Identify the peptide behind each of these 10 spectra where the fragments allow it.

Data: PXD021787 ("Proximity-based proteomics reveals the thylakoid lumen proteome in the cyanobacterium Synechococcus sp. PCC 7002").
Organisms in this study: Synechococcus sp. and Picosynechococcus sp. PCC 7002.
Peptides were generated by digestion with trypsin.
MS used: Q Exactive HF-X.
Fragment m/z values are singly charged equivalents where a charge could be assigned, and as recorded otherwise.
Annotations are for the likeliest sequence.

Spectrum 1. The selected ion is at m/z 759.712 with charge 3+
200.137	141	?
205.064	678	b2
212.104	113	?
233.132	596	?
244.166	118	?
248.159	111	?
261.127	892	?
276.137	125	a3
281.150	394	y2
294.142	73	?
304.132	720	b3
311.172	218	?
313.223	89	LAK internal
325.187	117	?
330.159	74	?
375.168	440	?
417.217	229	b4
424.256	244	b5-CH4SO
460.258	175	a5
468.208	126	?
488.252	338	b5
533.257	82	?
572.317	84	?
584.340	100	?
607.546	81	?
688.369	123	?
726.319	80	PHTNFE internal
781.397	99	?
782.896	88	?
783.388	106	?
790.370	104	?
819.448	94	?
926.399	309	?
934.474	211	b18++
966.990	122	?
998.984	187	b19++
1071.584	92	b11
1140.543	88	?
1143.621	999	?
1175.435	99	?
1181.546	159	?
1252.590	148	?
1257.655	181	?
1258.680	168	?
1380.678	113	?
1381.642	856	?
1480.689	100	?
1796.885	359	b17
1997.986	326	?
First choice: GM(ox)VLAKPGSITPHTNFEAEVY
Certainty: fairly confident, 90%

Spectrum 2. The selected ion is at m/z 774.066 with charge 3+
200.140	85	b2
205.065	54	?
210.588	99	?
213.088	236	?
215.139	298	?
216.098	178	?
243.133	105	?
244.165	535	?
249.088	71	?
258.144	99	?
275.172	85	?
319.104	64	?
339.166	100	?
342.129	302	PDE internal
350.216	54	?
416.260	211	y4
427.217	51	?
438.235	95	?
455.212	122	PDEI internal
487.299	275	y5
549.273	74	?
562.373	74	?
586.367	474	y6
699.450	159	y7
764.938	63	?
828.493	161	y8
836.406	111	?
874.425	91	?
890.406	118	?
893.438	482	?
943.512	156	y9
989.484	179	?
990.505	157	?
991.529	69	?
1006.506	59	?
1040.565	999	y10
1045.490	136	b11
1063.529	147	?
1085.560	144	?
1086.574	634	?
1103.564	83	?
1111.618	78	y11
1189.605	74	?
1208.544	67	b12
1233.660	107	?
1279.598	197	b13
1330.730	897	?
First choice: AKIAVDAM(ox)GGDYAPDEIVAGAIR as its M+1 isotope
Certainty: fairly confident, 90%

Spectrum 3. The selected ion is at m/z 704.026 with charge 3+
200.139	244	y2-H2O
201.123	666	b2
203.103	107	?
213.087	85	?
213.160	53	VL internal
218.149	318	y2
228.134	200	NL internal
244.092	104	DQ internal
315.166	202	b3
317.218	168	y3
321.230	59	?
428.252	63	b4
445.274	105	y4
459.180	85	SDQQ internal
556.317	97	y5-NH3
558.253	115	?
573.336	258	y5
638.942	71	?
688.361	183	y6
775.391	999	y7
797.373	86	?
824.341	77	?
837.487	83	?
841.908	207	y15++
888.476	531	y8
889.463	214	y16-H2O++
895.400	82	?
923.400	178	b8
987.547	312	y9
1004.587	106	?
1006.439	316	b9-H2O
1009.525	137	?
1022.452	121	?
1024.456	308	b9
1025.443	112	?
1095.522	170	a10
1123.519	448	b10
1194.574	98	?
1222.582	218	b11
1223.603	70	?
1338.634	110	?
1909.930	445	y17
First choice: TVNLNETETVVLSDQQVAK with a sodium ion in place of a proton (+21.982 Da) (unlocalised)
Certainty: fairly confident, 90%

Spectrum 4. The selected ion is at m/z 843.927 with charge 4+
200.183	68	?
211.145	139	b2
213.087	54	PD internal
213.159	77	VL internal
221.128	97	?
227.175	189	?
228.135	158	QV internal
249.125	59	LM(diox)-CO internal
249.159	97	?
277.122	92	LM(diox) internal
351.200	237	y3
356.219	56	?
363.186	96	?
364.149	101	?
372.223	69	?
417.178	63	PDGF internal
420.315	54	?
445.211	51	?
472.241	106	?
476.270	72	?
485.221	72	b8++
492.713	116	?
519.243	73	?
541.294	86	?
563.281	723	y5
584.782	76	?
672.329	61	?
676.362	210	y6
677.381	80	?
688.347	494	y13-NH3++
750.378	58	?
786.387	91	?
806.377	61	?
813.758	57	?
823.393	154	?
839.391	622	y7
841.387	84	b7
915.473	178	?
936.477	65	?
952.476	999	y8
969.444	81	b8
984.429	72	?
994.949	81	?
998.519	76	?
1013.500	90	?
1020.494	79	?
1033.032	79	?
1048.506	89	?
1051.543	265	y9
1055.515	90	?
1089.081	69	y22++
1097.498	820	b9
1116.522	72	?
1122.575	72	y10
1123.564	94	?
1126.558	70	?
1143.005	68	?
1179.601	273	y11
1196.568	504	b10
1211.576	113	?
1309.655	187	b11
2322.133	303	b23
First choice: IPYDHSQQQVLGDGSKGGLNVGAVLM(diox)LPDGFK
Certainty: tentative, 40%

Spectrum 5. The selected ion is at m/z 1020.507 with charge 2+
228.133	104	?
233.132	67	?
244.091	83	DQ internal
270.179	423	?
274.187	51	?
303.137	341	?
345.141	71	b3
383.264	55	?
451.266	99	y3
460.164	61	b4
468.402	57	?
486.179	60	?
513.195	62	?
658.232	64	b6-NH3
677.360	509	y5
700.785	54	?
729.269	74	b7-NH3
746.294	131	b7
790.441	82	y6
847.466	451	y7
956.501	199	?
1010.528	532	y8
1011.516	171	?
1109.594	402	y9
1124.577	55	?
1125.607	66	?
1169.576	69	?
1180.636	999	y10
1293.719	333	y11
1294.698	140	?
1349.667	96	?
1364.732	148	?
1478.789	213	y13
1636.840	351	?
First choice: TDQDTNAIAVYGLPELYR as its M+1 isotope
Certainty: confident, 99%

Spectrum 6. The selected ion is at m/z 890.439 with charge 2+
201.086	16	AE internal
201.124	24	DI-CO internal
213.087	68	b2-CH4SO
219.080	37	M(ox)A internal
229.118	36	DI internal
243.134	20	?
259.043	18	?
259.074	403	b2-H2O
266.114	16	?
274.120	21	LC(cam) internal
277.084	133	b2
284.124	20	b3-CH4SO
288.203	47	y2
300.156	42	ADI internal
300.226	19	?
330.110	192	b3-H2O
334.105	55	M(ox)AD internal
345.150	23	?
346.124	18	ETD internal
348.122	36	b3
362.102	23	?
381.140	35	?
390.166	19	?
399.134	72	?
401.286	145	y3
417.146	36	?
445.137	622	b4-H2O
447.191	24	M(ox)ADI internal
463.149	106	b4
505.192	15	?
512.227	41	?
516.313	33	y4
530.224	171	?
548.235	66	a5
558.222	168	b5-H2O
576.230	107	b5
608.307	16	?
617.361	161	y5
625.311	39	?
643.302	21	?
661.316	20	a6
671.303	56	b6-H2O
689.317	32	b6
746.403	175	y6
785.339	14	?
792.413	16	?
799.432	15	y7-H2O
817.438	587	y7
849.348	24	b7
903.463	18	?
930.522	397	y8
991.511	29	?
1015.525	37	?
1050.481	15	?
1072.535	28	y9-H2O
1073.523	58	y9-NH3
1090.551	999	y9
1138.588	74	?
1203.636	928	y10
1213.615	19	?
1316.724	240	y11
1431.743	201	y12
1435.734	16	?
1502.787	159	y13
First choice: EM(ox)ADILC(cam)IAETDIIR as its M+1 isotope
Certainty: confident, 99%

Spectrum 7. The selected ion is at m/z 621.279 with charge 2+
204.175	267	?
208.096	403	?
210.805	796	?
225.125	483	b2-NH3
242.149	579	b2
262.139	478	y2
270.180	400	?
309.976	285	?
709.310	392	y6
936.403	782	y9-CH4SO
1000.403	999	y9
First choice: LQSM(ox)GFNGEDK
Certainty: tentative, 40%

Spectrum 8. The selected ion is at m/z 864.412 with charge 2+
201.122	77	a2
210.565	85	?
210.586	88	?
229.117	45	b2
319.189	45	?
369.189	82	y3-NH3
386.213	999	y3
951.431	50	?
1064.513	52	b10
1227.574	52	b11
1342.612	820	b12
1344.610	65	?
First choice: DITAQVTAIEYDPNR with a sodium ion in place of a proton (+21.982 Da) (unlocalised)
Certainty: tentative, 40%

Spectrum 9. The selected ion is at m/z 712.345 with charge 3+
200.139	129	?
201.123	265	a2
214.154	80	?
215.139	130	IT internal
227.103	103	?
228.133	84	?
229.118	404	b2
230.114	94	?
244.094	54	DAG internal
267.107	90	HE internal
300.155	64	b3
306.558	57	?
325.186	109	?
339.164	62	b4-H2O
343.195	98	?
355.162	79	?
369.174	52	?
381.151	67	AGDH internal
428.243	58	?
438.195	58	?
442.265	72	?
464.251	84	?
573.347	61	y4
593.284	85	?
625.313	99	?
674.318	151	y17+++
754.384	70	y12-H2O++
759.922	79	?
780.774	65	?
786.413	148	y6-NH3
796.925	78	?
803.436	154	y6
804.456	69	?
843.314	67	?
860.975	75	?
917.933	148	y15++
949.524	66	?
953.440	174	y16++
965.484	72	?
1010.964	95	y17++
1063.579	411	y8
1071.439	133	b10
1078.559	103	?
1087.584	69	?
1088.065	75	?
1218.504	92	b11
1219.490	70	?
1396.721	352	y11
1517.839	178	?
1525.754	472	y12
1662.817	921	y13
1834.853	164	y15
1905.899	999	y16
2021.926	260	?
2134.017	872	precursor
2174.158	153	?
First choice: LDAGDHEFADFITEELRR as its M+1 isotope
Certainty: confident, 99%

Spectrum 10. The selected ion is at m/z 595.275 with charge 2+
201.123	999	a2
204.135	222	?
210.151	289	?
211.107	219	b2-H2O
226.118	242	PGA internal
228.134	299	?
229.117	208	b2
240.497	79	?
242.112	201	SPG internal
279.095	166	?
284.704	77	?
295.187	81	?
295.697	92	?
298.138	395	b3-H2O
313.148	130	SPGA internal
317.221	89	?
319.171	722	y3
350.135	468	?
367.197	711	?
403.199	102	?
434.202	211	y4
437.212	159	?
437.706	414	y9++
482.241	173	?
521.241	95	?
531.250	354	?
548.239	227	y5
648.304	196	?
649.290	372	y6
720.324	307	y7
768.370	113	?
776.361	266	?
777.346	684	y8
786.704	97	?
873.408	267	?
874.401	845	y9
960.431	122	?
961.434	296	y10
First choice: EVSPGATNN(deam)GSR
Certainty: confident, 98%